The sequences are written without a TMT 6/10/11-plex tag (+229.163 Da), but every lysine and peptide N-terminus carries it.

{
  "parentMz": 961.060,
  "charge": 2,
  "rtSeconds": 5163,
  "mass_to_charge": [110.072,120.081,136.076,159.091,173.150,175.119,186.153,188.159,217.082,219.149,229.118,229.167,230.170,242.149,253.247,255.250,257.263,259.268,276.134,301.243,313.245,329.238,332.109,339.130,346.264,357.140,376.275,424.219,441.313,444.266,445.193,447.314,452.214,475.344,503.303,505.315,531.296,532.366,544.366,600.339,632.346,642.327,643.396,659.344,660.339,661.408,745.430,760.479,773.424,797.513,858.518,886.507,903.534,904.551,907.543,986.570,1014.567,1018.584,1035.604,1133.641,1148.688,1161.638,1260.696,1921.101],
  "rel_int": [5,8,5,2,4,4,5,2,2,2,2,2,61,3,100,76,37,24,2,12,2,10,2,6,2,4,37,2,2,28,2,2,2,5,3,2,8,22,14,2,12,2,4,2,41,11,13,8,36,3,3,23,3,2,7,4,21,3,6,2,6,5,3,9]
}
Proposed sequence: VDSELLQFVEGVK, very high, 99%
Elemental formula: C82[13C]8H147N17[15N]2O26
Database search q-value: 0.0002
Organism: Pisum sativum
Precursor neutral mass: 1920.105 Da
Fragment assignments: 230.170 is tag ion | 660.339 is b4 | 376.275 is y1 | 773.424 is b5 | 444.266 is b2 | 886.507 is b6 | 532.366 is y3 | 1014.567 is b7 | 745.430 is a5 | 632.346 is a4 | 301.243 is a1 | 661.408 is y4 | 329.238 is b1 | 1921.101 is parent | 760.479 is y5 | 120.081 is immonium F | 531.296 is b3 | 907.543 is y6 | 1035.604 is y7 | 1148.688 is y8 | 475.344 is y2 | 1161.638 is b8 | 643.396 is y4-H2O | 986.570 is a7 | 503.303 is a3 | 858.518 is a6 | 242.149 is internal LQ | 1018.584 is y7-NH3 | 1260.696 is b9 | 642.327 is b4-H2O | 332.109 is internal DSE | 1133.641 is a8 | 229.118 is internal VE | 445.193 is internal DSEL | 217.082 is internal SE | 276.134 is internal QF

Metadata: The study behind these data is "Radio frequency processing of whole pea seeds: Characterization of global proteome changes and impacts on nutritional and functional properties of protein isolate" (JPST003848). Sampled organism(s): Lathyrus oleraceus subsp. oleraceus. Conditions of this sample: material: seed protein isolate. Protease for the digest: trypsin. The mass spectrometer was Q Exactive.